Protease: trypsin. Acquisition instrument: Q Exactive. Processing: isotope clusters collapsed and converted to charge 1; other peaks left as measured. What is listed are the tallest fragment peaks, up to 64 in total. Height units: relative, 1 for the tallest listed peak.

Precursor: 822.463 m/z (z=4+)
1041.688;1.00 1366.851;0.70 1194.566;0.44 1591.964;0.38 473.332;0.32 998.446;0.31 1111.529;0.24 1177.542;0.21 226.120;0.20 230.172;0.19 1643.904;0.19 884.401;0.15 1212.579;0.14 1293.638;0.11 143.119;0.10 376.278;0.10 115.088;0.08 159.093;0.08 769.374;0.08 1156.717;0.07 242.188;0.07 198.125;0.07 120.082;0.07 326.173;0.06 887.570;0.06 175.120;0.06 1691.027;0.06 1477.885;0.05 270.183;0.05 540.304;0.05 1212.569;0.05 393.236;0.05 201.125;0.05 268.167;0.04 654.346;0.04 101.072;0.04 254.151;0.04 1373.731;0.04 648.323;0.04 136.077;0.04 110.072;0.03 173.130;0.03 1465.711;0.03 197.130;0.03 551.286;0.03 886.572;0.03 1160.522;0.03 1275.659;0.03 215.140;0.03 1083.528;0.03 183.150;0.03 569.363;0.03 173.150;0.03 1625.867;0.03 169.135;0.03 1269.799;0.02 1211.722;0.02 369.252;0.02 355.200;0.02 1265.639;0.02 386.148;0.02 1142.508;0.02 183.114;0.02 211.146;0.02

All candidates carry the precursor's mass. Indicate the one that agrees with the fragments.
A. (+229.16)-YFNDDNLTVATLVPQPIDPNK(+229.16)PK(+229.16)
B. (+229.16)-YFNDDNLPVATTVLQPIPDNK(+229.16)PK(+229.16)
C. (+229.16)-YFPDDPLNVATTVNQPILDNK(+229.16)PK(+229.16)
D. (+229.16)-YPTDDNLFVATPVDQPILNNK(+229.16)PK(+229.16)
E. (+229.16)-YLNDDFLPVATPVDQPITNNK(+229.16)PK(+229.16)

A - (+229.16)-YFNDDNLTVATLVPQPIDPNK(+229.16)PK(+229.16).

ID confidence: high
Labelled peaks: immonium Q = 101.072 | immonium F = 120.082 | immonium Y = 136.077 | int VP-CO = 169.135 | int TV-CO = 173.130 | int TV-H2O = 183.114 | int PI-CO = 183.150 | int VP = 197.130 | int PQ-CO = 198.125 | int TV = 201.125 | int PI = 211.146 | int LT = 215.140 | int PQ = 226.120 | tag ion = 230.172 | int PID = 326.173 | y1 = 376.278 | b1 = 393.236 | y2 = 473.332 | b2 = 540.304 | int PQPID = 551.286 | int PNK(+229.16) = 569.363 | b3 = 654.346 | b4 = 769.374 | b5 = 884.401 | b6 = 998.446 | y5 = 1041.688 | b7 = 1111.529 | y6 = 1156.717 | b8-H2O = 1194.566 | b8 = 1212.569 | y7 = 1269.799 | b9-H2O = 1293.638 | y8 = 1366.851 | b11-H2O = 1465.711 | y9-NH3 = 1477.885 | y10 = 1591.964 | y11 = 1691.027